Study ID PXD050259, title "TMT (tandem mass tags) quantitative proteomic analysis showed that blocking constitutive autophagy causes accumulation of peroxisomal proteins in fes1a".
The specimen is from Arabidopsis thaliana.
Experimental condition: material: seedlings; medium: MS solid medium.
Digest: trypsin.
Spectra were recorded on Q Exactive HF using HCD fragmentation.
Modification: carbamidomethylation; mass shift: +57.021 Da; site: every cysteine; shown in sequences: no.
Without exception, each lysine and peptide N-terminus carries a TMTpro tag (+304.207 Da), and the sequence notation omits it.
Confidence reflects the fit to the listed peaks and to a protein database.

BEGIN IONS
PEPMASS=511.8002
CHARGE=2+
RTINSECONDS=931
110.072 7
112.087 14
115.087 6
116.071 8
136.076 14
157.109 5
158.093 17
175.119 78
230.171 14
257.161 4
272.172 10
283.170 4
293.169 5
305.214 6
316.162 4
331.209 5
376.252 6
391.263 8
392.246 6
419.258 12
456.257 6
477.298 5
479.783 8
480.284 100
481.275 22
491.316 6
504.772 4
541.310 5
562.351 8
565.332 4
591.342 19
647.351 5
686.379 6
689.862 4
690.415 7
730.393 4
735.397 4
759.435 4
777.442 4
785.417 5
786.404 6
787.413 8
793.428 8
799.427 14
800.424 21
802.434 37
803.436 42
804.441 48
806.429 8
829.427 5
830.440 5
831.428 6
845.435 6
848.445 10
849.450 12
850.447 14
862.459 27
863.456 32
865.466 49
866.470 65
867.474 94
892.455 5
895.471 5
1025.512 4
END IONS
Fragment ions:
175.12	y1
591.34	b3
158.09	y1-17
112.09	imm R-17
690.42	b4
305.21	whole tag
376.25	b1
477.30	b2
157.11	y1-18
647.35	y6
777.44	b5
759.44	b5-18
316.16	y3-17
Likeliest peptide: ATNVSAR (confidence 0.90)
PTMs: only the fixed ones | Elemental formula: C36[13C]7H76N12[15N]2O14 | Theoretical neutral mass: 1021.5841 Da | Share of listed intensity explained: 17% | Bond coverage: 6 of 6 | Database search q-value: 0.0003 | Precursor neutral mass: 1021.586 Da